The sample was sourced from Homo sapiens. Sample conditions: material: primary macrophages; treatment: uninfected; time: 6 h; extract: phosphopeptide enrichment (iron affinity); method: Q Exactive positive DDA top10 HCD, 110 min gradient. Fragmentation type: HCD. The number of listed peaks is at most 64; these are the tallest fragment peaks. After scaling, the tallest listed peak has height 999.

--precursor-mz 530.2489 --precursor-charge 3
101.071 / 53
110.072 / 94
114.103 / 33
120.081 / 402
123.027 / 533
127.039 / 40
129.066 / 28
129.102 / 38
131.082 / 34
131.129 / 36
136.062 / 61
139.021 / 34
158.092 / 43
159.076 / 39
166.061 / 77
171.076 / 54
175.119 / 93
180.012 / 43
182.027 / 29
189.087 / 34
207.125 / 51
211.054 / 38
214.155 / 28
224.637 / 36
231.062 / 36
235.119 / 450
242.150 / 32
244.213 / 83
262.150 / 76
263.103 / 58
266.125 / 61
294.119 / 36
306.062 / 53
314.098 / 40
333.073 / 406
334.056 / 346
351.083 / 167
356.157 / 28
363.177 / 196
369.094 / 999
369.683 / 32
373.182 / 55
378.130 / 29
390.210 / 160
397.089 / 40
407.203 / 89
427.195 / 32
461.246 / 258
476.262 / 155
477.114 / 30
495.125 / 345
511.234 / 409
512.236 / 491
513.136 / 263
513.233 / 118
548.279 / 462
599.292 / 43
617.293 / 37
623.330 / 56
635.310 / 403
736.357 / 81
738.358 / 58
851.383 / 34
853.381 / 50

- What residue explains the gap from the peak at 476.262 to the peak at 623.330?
  The spacing comes out at 147.068. That corresponds to phenylalanine (F), residue mass 147.068.

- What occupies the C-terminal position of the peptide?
  R, arginine.

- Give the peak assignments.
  {"175.119": "y1", "262.150": "y2", "390.210": "y3", "461.246": "y4", "548.279": "y5", "635.310": "y6", "736.357": "y7", "851.383": "y8", "235.119": "b2", "363.177": "b3", "476.262": "b4", "623.330": "b5", "738.358": "b6", "369.683": "b6^2", "853.381": "b7", "427.195": "b7^2", "158.092": "y1-17", "373.182": "y3-17", "207.125": "a2", "131.082": "internal SA-28", "159.076": "internal SA", "171.076": "internal TS-18", "189.087": "internal TS", "214.155": "internal QL-28", "231.062": "internal DD", "242.150": "internal QL", "263.103": "internal FD", "266.125": "internal HQ", "378.130": "internal FDD", "101.071": "imm(Q)", "110.072": "imm(H)", "120.081": "imm(F)"}

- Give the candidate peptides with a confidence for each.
  - PHQLFDDTSSAQSR: 99%

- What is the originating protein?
  Protein YIF1B (YIF1B, Q5BJH7), residues 35 to 48.

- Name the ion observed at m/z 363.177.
  m/z 363.177: b3, the first 3 residues (PHQ), charge 1+.